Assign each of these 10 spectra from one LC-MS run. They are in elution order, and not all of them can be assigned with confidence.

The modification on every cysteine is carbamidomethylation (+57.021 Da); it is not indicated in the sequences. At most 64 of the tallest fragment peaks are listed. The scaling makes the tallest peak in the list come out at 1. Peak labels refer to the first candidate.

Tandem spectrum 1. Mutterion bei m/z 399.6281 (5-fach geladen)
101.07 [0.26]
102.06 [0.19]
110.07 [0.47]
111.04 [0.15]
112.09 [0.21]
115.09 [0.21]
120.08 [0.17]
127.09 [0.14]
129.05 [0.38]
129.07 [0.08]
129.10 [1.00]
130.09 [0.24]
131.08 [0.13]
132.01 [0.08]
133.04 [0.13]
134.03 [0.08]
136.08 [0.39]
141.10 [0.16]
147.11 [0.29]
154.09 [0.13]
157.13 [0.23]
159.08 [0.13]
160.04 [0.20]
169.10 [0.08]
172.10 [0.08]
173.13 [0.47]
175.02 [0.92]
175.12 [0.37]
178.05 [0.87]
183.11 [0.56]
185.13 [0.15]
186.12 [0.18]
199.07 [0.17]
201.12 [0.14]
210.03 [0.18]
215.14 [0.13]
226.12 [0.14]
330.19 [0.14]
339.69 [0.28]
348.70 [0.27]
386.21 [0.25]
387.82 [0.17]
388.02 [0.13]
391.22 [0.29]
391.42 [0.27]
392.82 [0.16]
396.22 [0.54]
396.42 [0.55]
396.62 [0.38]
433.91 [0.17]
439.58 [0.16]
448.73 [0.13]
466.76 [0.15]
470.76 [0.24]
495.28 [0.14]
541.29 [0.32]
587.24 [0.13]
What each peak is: no assignments
Leading candidate: no confident match

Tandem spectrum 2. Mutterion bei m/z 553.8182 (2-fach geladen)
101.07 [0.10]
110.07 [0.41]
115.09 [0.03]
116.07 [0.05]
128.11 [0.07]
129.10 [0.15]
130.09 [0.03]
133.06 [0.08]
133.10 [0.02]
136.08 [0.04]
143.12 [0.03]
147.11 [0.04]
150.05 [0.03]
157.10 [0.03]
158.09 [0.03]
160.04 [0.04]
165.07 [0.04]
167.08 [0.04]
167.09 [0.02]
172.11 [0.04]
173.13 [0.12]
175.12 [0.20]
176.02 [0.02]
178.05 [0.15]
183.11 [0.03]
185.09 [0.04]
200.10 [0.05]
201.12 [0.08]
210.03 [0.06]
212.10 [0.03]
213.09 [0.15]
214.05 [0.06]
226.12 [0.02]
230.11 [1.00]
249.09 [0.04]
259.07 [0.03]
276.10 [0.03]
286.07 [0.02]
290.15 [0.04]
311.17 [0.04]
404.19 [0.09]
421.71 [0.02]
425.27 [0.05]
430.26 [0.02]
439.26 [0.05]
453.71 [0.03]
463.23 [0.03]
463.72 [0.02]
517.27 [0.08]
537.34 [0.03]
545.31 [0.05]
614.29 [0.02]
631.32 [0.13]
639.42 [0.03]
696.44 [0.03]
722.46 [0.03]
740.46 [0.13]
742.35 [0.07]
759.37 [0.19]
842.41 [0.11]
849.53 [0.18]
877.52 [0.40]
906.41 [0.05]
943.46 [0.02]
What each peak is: no assignments
Leading candidate: none found

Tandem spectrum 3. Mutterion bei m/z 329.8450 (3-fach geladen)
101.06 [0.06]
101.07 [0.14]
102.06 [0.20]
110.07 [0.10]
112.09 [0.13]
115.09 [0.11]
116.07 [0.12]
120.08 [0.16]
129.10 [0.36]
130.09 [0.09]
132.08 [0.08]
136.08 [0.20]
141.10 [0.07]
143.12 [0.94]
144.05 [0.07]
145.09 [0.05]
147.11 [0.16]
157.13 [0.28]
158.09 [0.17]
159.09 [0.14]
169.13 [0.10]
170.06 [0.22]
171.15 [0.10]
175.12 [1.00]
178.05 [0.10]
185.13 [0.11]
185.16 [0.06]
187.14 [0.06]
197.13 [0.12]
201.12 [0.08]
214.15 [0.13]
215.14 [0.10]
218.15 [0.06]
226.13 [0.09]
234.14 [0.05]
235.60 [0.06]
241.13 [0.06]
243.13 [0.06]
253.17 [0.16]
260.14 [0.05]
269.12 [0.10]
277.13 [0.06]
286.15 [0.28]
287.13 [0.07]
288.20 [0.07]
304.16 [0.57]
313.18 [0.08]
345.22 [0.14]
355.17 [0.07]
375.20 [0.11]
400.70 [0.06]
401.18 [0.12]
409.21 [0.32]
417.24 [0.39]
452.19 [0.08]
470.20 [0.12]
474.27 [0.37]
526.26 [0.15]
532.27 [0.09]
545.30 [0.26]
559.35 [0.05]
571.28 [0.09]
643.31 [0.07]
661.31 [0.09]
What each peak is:
y1 +R: 175.12
y2 +E: 304.16
y3 +L: 417.24
y4 +D: 532.27
y5 +E: 661.31
y6^2 +R: 409.21
b5: 571.28
y1-NH3: 158.09
y2-H2O: 286.15
y2-NH3: 287.13
y5-H2O: 643.31
y6-NH3^2: 400.70
a2: 143.12
internal LE-CO: 215.14
internal LE: 243.13
internal RED: 401.18
E immonium: 102.06
R-NH3 immonium: 112.09
Leading candidate: GLREDLER (prob. 0.90)

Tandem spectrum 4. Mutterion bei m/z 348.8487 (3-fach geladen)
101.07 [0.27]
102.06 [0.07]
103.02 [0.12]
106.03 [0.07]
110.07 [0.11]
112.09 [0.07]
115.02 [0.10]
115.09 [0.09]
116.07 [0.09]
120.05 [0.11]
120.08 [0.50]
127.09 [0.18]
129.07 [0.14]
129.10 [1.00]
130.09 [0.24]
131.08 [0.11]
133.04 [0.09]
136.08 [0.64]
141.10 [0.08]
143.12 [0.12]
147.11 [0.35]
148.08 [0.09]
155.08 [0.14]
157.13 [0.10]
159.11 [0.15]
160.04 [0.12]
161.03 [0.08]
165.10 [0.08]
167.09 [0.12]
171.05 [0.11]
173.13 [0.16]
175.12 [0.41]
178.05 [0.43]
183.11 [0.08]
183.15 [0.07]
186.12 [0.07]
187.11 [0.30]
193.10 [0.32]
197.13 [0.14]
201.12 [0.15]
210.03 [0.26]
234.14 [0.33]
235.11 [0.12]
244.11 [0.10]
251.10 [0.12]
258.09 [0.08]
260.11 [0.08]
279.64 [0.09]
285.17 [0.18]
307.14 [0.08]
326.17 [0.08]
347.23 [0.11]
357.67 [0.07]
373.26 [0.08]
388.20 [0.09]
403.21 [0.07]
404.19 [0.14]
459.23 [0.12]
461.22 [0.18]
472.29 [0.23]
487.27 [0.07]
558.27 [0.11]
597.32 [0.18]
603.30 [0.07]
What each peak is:
y1 +K: 147.11
y2 +C: 307.14
y3 +P: 404.19
y4 +G: 461.22
y5 +P: 558.27
y5^2: 279.64
b3 +KVC: 388.20
b4 +V: 487.27
y1-H2O: 129.10
y1-NH3: 130.09
C(cam) immonium: 133.04
Leading candidate: KVCVPGPCK (prob. 0.90)

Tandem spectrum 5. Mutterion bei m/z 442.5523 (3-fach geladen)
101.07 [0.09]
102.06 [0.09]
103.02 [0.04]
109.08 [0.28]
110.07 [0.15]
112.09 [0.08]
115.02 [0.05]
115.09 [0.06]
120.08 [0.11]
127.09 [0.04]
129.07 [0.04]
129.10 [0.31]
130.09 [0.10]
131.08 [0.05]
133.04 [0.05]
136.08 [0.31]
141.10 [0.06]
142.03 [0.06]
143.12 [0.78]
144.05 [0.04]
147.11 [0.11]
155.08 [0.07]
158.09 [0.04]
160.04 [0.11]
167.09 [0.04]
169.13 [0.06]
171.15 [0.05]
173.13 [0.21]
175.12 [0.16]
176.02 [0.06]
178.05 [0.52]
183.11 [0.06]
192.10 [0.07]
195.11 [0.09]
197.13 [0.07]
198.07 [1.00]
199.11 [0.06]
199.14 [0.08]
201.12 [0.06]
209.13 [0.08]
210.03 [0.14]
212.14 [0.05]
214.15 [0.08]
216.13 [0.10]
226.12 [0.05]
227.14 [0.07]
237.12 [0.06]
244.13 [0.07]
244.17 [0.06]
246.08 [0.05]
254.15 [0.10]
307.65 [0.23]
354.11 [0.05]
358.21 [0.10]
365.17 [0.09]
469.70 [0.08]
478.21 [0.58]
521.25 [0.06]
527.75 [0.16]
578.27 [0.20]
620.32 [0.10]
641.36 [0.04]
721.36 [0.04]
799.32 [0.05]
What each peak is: no assignments
Leading candidate: not identified

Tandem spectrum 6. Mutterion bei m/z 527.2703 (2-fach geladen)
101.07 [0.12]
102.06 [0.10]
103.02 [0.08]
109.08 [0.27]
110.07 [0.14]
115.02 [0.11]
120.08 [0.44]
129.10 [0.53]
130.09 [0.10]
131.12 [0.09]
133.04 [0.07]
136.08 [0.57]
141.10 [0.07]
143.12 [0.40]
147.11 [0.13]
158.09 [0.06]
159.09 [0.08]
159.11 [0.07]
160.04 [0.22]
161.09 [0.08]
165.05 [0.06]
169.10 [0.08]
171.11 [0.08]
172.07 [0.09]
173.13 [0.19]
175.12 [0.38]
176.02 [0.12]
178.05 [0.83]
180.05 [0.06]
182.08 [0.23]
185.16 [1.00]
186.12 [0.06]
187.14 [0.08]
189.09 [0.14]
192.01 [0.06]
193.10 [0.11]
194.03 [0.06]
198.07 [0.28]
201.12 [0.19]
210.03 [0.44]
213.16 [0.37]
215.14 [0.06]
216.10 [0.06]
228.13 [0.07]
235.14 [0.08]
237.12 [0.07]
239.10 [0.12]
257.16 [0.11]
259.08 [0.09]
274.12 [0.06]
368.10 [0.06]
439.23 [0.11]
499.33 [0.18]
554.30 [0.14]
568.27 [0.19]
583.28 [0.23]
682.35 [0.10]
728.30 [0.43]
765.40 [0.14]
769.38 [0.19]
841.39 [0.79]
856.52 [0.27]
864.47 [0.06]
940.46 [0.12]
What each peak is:
y1 +R: 175.12
y3 +TY: 439.23
y4 +E: 568.27
y5 +C: 728.30
y6 +L: 841.39
y7 +V: 940.46
b2 +LV: 213.16
y1-NH3: 158.09
a2: 185.16
E immonium: 102.06
C(cam) immonium: 133.04
Y immonium: 136.08
Leading candidate: LVLCETYR (prob. 0.90)

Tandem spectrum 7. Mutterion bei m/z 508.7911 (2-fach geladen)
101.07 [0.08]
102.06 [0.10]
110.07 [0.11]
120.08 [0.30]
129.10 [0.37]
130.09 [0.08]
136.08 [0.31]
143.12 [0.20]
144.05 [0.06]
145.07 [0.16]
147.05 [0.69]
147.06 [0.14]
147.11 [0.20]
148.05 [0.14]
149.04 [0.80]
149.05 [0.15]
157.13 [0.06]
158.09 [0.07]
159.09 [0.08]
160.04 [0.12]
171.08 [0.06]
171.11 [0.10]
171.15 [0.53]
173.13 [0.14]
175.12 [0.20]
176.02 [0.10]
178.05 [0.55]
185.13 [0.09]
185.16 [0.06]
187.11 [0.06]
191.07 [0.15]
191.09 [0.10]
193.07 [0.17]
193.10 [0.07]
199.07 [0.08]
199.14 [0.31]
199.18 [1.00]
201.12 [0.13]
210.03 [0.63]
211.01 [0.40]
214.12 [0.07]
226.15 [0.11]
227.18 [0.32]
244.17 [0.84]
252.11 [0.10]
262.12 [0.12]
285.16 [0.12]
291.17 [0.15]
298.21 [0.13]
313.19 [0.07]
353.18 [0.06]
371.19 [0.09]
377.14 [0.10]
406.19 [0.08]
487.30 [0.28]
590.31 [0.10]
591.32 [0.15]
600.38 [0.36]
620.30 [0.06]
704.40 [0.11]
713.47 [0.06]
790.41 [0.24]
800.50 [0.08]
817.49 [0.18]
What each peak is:
y1 +K: 147.11
y2 +P: 244.17
y5 +NFD: 620.30
y7 +AV: 790.41
b2 +LI: 227.18
b3 +A: 298.21
y1-H2O: 129.10
y1-NH3: 130.09
y2-H2O: 226.15
a2: 199.18
internal AVN: 285.16
internal NFD: 377.14
F immonium: 120.08
Leading candidate: LIAVNFDPK (prob. 0.80)

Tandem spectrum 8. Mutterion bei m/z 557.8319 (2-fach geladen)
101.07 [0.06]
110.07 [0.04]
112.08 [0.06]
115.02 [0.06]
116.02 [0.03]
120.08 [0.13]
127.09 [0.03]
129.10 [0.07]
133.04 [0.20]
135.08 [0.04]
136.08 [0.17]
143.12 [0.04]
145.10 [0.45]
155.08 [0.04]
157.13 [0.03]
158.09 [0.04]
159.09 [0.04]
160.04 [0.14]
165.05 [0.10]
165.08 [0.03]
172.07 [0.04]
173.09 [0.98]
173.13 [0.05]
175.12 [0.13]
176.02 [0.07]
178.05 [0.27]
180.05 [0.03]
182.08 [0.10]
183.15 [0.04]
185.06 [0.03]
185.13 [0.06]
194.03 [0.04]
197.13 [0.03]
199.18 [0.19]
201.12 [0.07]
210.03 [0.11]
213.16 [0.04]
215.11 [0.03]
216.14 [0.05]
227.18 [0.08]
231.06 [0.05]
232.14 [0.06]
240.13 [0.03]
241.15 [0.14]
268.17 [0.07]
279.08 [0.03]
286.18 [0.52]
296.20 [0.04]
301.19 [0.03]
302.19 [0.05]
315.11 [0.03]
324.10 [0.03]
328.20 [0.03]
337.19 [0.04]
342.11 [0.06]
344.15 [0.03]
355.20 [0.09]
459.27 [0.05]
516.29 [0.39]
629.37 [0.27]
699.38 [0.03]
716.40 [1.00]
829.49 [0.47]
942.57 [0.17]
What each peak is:
y1 +R: 175.12
y6: 716.40
y7 +L: 829.49
y8 +L: 942.57
b2 +TA: 173.09
b3 +L: 286.18
y1-NH3: 158.09
y6-NH3: 699.38
b2-H2O: 155.08
b3-H2O: 268.17
a2: 145.10
internal AL-CO: 157.13
internal AL: 185.13
internal LL-CO: 199.18
internal LL: 227.18
Y immonium: 136.08
Leading candidate: TALLAYLPPR (prob. 0.40)

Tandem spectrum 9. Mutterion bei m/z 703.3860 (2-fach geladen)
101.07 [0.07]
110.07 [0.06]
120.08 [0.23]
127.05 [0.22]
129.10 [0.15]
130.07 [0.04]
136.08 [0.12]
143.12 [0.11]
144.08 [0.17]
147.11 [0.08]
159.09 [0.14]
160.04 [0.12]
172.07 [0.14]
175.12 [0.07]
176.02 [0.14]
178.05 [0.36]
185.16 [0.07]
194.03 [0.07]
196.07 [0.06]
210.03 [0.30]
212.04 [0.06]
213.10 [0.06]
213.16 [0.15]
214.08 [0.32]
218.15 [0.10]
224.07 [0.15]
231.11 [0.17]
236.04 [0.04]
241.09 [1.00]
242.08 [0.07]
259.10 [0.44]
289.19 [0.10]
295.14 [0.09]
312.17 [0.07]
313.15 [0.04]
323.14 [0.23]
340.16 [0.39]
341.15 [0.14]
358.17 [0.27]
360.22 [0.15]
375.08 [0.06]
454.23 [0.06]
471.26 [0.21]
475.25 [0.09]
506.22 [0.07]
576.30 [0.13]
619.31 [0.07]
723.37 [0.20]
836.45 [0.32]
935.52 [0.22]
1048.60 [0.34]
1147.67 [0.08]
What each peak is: no assignments
Leading candidate: no peptide assigned

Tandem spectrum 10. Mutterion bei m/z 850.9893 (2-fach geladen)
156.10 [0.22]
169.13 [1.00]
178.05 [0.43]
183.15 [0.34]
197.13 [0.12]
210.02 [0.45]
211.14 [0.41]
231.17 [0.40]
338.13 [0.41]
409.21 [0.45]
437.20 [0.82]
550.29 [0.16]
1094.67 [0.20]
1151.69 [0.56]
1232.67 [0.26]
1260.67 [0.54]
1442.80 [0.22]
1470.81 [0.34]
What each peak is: no assignments
Leading candidate: no reliable match

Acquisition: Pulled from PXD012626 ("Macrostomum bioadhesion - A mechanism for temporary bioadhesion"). Species: Macrostomum lignano. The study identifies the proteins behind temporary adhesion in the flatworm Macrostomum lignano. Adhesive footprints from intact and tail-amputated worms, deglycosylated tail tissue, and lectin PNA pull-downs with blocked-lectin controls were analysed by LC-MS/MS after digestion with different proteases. The protein sample was treated with trypsin for digestion. Instrument: Q Exactive; fragmentation: HCD.